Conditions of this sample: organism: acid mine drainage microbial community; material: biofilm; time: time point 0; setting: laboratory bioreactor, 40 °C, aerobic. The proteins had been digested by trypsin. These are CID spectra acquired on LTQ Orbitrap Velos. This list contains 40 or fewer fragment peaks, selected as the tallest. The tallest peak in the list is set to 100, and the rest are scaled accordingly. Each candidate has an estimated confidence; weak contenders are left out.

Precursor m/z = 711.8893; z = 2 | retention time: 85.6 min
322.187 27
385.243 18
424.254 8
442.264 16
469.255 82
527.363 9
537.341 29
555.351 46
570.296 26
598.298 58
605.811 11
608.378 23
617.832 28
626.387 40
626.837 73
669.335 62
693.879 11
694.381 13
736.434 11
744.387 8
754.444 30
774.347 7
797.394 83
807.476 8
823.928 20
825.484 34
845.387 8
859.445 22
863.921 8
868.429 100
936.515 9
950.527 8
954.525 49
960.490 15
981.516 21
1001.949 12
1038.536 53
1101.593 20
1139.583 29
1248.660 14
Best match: VALTGLAQAEFFR 0.99
Modifications: none
Molecular formula: C66H103N17O18
Calculated monoisotopic mass: 1421.7667 Da
Matched intensity: 87%
Bond coverage: 11 of 12
Assigned peaks:
322.187 27 y(2)
385.243 18 b(4)
424.254 8 b(5)-H2O
442.264 16 b(5)
469.255 82 y(3)
527.363 9 ?
537.341 29 b(6)-H2O
555.351 46 b(6)
570.296 26 y(10)^2
598.298 58 y(4)
605.811 11 ?
608.378 23 b(7)-H2O
617.832 28 y(11)-H2O^2
626.387 40 b(7)
626.837 73 y(11)^2
669.335 62 y(5)
693.879 11 ?
694.381 13 ?
736.434 11 b(8)-H2O
744.387 8 ?
754.444 30 b(8)
774.347 7 ?
797.394 83 y(6)
807.476 8 b(9)-H2O
823.928 20 ?
825.484 34 b(9)
845.387 8 ?
859.445 22 ?
863.921 8 ?
868.429 100 y(7)
936.515 9 b(10)-H2O
950.527 8 ?
954.525 49 b(10)
960.490 15 ?
981.516 21 y(8)
1001.949 12 ?
1038.536 53 y(9)
1101.593 20 b(11)
1139.583 29 y(10)
1248.660 14 b(12)